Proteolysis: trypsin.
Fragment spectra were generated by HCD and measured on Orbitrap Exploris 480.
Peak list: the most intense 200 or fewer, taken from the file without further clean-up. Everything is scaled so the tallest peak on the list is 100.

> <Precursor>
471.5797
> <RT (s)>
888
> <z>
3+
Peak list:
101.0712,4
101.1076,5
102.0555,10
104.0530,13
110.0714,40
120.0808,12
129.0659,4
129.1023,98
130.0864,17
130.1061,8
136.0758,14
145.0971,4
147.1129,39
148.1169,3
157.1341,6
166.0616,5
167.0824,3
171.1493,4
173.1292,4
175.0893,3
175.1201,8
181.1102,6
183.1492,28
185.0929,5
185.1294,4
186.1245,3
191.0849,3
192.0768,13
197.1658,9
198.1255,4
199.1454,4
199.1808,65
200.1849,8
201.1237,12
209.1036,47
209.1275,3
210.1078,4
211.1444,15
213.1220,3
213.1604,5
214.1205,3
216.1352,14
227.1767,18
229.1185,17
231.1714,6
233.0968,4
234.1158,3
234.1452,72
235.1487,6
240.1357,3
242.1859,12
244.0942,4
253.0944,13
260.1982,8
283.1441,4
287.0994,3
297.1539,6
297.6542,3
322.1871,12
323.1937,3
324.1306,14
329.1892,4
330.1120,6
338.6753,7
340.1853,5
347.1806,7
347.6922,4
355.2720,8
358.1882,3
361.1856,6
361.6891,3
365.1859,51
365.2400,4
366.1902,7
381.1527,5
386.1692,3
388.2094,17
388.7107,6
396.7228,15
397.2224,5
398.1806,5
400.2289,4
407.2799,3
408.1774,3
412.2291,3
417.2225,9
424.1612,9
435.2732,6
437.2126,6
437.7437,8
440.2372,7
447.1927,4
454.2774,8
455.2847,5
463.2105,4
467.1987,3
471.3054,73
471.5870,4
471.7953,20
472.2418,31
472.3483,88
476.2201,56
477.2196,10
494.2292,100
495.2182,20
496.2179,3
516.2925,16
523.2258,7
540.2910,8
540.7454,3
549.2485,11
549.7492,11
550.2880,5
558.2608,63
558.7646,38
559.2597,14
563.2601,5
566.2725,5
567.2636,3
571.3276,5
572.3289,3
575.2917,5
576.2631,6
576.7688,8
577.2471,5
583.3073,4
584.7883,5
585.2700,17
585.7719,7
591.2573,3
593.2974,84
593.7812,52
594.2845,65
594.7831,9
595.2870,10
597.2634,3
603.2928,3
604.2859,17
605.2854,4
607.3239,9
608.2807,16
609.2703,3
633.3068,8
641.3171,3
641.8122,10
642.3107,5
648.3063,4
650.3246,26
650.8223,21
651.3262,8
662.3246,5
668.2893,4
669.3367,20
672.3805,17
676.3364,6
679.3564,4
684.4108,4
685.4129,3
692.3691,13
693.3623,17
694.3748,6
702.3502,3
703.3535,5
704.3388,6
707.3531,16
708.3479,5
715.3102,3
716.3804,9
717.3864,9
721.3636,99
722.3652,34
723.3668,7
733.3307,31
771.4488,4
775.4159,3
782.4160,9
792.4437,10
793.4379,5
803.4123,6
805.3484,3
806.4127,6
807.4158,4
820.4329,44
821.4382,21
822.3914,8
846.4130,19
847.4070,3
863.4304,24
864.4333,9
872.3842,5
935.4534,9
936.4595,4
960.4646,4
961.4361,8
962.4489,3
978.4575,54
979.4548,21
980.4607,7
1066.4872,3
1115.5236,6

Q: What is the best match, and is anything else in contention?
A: IIAHDGNVVEMSK
Estimated confidence: 99%

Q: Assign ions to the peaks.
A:
101.1076: imm(K)
102.0555: imm(E)
104.0530: imm(M)
110.0714: imm(H)
129.1023: y1-H2O+
130.0864: y1-NH3+
130.1061: y1-H2O+ isotope
147.1129: y1+
148.1169: y1+ isotope
157.1341: IA-CO internal
171.1493: VV-CO internal
181.1102: AH-CO internal
185.1294: IA internal
186.1245: NV-CO internal
199.1454: VV internal
199.1808: a2+
200.1849: a2+ isotope
201.1237: VE-CO internal
209.1036: AH internal
210.1078: AH internal isotope
214.1205: NV internal
216.1352: y2-H2O+
227.1767: b2+
229.1185: VE internal
234.1452: y2+
235.1487: y2+ isotope
253.0944: HD internal
287.0994: DGN internal
297.1539: y5++
297.6542: y5++ isotope
322.1871: IAH internal
323.1937: IAH internal isotope
324.1306: AHD internal
361.1856: b7++
361.6891: b7++ isotope
365.1859: y3+
366.1902: y3+ isotope
381.1527: AHDG internal
386.1692: DGNV internal
407.2799: a4+
424.1612: HDGN internal
435.2732: b4+
437.2126: IAHD internal
447.1927: VEMS internal
476.2201: y4-H2O+
477.2196: y4-H2O+ isotope
494.2292: y4+
549.7492: y10-NH3++
558.2608: y10++
558.7646: y10++ isotope
575.2917: y5-H2O+
585.2700: y11-NH3++
585.7719: y11-NH3++ isotope
593.2974: y5+
593.7812: y11++
594.2845: y11++ isotope
594.7831: y11++ 2nd isotope
595.2870: y11++ 3rd isotope
607.3239: b6+
641.3171: y12-H2O++
641.8122: y12-NH3++
642.3107: y12-NH3++ isotope
650.3246: y12++
650.8223: y12++ isotope
651.3262: y12++ 2nd isotope
692.3691: y6+
703.3535: b7-H2O+
704.3388: b7-NH3+
721.3636: b7+
722.3652: b7+ isotope
723.3668: b7+ 2nd isotope
792.4437: a8+
803.4123: b8-NH3+
806.4127: y7+
807.4158: y7+ isotope
820.4329: b8+
821.4382: b8+ isotope
846.4130: y8-NH3+
863.4304: y8+
864.4333: y8+ isotope
961.4361: y9-NH3+
978.4575: y9+
979.4548: y9+ isotope
980.4607: y9+ 2nd isotope
1115.5236: y10+

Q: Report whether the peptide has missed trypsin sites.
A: No, none.

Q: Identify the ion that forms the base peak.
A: m/z 494.2292 corresponds to y4+, i.e. the last 4 residues (EMSK), charge 1+.

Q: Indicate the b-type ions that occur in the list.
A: b2, b4, b6, b7 and b8.

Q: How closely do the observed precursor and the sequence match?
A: The m/z should be 471.5783 in theory, so the error is +3.1 ppm.